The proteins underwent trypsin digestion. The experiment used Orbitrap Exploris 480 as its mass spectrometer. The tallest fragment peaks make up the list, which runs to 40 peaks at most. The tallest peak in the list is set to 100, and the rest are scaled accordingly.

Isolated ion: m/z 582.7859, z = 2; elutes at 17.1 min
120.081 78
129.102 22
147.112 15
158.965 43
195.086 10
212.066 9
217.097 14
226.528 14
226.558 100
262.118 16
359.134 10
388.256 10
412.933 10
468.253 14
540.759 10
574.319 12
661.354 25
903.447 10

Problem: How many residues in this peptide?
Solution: A total of 10 residues.

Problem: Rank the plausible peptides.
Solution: FNNQSADIQK (prob. 99%)

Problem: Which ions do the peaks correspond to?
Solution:
ion	m/z
Imm-F	120.081
y(1)-H2O	129.102
y(1)	147.112
b(2)	262.118
b(3)-NH3	359.134
y(3)	388.256
y(5)	574.319
y(6)	661.354
y(8)	903.447

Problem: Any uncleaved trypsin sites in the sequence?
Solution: None were missed.

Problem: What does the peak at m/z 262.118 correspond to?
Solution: Peak m/z 262.118 -> b(2): the first 2 residues (FN), charge 1+.

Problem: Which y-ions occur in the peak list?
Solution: y1, y3, y5, y6 and y8.